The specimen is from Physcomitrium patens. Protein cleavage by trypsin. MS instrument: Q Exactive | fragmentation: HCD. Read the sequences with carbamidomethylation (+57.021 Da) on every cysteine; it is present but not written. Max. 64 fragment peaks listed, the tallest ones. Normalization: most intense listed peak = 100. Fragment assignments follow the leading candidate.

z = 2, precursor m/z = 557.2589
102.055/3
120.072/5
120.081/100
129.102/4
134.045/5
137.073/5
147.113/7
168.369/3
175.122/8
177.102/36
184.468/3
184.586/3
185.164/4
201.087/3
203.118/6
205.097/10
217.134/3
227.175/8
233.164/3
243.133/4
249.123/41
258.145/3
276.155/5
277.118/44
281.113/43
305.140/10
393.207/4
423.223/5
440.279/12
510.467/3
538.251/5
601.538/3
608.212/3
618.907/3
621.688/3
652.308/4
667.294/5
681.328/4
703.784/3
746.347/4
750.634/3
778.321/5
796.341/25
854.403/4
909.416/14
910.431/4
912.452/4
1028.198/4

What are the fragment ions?
102.055 -> E immonium | 120.081 -> F immonium | 129.102 -> y1-H2O | 147.113 -> y1 | 177.102 -> a2 | 205.097 -> b2 | 243.133 -> internal IE | 249.123 -> internal FE-CO | 258.145 -> y2-H2O | 276.155 -> y2 | 277.118 -> internal FE | 423.223 -> y3 | 538.251 -> y4 | 667.294 -> y5 | 778.321 -> y6-H2O | 796.341 -> y6 | 909.416 -> y7

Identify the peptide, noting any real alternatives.
GFIEEDFEK [99%]

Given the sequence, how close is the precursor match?
The deviation from the calculated m/z of 557.2586 is +0.6 ppm.

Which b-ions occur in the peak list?
b2.